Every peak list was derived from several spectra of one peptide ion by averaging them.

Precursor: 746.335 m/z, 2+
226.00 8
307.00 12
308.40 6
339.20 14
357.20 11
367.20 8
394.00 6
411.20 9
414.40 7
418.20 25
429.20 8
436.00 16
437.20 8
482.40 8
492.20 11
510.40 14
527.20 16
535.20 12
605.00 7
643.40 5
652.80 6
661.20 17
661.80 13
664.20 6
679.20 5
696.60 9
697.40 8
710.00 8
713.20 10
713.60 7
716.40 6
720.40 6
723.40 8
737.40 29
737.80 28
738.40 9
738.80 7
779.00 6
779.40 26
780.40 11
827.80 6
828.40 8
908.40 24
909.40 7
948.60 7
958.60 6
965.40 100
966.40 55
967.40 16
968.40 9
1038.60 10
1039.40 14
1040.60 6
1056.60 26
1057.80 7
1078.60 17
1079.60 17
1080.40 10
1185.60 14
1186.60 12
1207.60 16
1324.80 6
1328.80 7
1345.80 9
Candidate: AVNELGEDEVEC(+57.02)K (prob. 0.99)
PTMs: carbamidomethylation on C12
Share of listed intensity explained: 59%
Bond coverage: 10 of 12
Labelled peaks: y2 (307.00), b4 (414.40), y3-H2O (418.20), y3 (436.00), b5-NH3 (510.40), b5 (527.20), y4 (535.20), y5 (664.20), b7 (713.20), parent-H2O(2+) (737.40), y6 (779.40), y6+i (780.40), b8 (828.40), y7 (908.40), y7+i (909.40), y8 (965.40), y8+i (966.40), b10-H2O (1038.60), b10-NH3 (1039.40), b10-NH3+i (1040.60), b10 (1056.60), y9 (1078.60), b11 (1185.60), b11+i (1186.60), y10 (1207.60), b12 (1345.80)

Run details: Source organism: Danio rerio. Which fragmentation method? CID. Fragment masses are of low resolution, good to about 0.5 m/z.